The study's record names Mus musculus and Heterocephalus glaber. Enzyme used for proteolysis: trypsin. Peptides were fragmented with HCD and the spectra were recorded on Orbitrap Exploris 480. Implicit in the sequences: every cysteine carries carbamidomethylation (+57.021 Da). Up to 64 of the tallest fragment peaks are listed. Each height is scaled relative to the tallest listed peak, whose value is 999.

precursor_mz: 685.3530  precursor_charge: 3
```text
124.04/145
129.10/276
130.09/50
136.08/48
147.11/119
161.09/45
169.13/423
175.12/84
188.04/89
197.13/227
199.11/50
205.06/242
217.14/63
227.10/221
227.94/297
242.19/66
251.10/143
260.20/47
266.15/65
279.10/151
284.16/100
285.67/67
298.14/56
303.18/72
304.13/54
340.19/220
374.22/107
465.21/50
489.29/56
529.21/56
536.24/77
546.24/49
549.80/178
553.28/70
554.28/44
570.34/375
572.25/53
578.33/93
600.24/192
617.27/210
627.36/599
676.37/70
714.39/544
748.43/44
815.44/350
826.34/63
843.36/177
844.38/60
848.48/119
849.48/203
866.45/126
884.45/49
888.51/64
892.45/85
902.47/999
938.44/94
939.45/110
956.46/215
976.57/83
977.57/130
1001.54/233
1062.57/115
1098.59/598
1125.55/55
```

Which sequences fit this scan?
GM[Oxidation]VNGAAPELPVSTSGPVAGAR
Confidence: confident, 99%

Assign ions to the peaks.
169.13: int PV-CO; 175.12: y1; 197.13: int PV; 199.11: int PE-CO; 205.06: b2; 227.10: int PE; 266.15: int PVS-H2O; 284.16: int PVS; 285.67: y6++; 298.14: int APE; 303.18: y3; 304.13: b3; 340.19: int PEL; 374.22: y4; 529.21: b6-NH3; 546.24: b6; 549.80: y12++; 570.34: y6; 600.24: b7-NH3; 617.27: b7; 627.36: y7; 714.39: y8; 815.44: y9; 826.34: b9-NH3; 843.36: b9; 884.45: y10-H2O; 892.45: b10-CH4SO; 902.47: y10; 938.44: b10-H2O; 939.45: b10-H2O iso1; 956.46: b10; 1001.54: y11; 1098.59: y12

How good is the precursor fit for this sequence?
The m/z calculates to 685.3494, so the error is +5.3 ppm.

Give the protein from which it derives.
Vacuolar proton pump subunit B (ATP6V1B2, A0A0P6J7H9, Heterocephalus glaber), residues 8 to 29 (shared; other genes: 1).

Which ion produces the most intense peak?
You are looking at y10 at m/z 902.47, which corresponds to the last 10 residues (STSGPVAGAR), charge 1+.